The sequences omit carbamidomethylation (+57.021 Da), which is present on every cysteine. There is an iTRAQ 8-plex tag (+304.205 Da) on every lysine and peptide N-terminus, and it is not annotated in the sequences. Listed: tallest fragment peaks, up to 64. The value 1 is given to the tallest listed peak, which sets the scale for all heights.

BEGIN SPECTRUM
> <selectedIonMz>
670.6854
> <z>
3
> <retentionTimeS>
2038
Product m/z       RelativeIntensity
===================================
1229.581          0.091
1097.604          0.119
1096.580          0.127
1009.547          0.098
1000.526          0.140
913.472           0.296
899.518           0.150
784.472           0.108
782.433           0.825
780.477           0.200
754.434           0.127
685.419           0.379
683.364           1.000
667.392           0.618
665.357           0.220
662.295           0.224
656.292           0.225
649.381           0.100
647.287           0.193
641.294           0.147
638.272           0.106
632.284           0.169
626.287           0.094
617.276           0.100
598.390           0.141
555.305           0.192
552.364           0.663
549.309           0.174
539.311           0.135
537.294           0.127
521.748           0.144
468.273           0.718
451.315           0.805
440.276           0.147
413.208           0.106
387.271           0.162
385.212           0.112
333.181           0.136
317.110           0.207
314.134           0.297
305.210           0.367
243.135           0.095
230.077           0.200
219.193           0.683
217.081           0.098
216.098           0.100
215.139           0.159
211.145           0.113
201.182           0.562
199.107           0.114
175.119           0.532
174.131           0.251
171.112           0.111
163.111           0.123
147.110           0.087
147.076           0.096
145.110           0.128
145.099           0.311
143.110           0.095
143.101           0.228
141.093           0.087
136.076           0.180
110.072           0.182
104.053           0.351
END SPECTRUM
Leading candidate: YSQVMSN(deam)NLDTK with an M+1 precursor - 45%; or YSQVMSNN(deam)LDTK with an M+1 precursor - 40%
Species: Penaeus vannamei
Neutral mass: 2009.034 Da (M+1 peak)
Ion assignments for the leading candidate:
104.053  imm M
136.076  imm Y
216.098  int SQ
217.081  int DT
230.077  int N(deam)N
305.210  tag ion
317.110  int SN(deam)N
440.276  a1
451.315  y1
468.273  b1
537.294  b2-H2O
552.364  y2
555.305  b2
649.381  y3-H2O
665.357  b3-H2O
667.392  y3
683.364  b3
754.434  a4
780.477  y4
782.433  b4
913.472  b5
1009.547  y6
1096.580  y7
1229.581  b8

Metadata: Organism of origin: Penaeus vannamei. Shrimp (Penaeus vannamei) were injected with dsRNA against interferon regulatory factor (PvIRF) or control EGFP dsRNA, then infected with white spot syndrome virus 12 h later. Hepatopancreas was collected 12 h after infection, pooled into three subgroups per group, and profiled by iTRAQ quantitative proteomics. The sample: material: hepatopancreas; treatment: white spot syndrome virus infection; time: 12 h post infection. The protease used was trypsin. Spectra were acquired on Q Exactive HF.